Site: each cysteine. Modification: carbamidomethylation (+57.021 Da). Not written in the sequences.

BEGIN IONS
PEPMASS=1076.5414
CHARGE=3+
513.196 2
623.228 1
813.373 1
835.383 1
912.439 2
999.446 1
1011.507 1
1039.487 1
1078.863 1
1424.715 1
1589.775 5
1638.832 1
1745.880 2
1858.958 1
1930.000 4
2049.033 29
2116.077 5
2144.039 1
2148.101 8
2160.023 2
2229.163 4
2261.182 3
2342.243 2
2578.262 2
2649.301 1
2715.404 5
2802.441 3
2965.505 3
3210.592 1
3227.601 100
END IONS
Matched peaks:
1039.487 → y8
1589.775 → y13
1745.880 → y14 +R
1858.958 → y15 +L
1930.000 → y16 +A
2116.077 → y17 +W
2229.163 → y18 +L
2342.243 → y19 +L
2715.404 → y22 +PEF
2802.441 → y23 +S
2965.505 → y24 +Y
513.196 → b4
999.446 → b8
1638.832 → b13
3227.601 → precursor
Match: FDYSPEFLLWALRPPGWLPQWHCGVR, 90%
Chemical formula: C156H215N39O35S | Theoretical neutral mass: 3226.5964 Da | Share of listed intensity explained: 71% | Backbone bonds with an ion: 11 of 25 | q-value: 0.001 | Protein match: Glycylpeptide N-tetradecanoyltransferase 1 (Nmt1, O70310) | Position in protein: 190-215 | Taxon: Mus musculus

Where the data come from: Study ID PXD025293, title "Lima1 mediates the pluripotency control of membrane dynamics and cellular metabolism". Source organism: Mus musculus. Recorded for this sample: treatment: proximity-dependent biotinylation of Lima1 interactors; extract: anti-biotin antibody enrichment of biotinylated peptides. Digested with trypsin. The peptides were measured on timsTOF Pro. Fragments with a clear isotope pattern were recalculated as singly charged ions.